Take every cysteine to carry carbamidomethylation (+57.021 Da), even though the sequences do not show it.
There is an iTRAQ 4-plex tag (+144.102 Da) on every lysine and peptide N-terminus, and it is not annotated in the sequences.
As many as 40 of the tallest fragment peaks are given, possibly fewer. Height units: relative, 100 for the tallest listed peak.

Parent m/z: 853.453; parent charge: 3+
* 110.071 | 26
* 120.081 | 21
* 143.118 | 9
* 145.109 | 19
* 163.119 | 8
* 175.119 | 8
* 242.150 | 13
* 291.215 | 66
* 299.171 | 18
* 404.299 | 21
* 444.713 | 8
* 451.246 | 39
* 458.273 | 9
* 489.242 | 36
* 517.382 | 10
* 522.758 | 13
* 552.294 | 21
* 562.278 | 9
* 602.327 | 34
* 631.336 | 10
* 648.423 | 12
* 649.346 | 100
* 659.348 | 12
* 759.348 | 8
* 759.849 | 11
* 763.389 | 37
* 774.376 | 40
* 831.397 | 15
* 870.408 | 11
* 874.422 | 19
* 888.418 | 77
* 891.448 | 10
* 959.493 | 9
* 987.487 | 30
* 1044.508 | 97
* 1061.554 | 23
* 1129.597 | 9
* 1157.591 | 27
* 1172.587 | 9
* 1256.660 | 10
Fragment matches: 291.215 (y1), 451.246 (y2), 552.294 (y3), 649.346 (y4), 763.389 (y5), 891.448 (y6), 1061.554 (y8), 489.242 (b3), 602.327 (b4), 659.348 (b5), 774.376 (b6), 831.397 (b7), 888.418 (b8), 987.487 (b9), 1044.508 (b10), 1157.591 (b11), 1256.660 (b12), 631.336 (y4-H2O), 874.422 (y6-NH3), 1172.587 (y9-NH3), 870.408 (b8-H2O), 959.493 (a9), 1129.597 (a11), 242.150 (internal LQ), 299.171 (internal LQG), 145.109 (tag ion)
Putative peptide: TNELGDGGVGLVLQGLQNPTCK
Probability: 0.99
Calculated mass: 2557.3414 Da | Intensity explained: 82% | Organism: Mus musculus | Neutral mass: 2557.337 Da

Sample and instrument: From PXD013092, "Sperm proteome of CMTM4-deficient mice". Species sampled: Mus musculus. Sample conditions: material: sperm; itraq mix: Cmtm4 knockout and wild type. The sample was digested using trypsin. Data were collected on Q Exactive.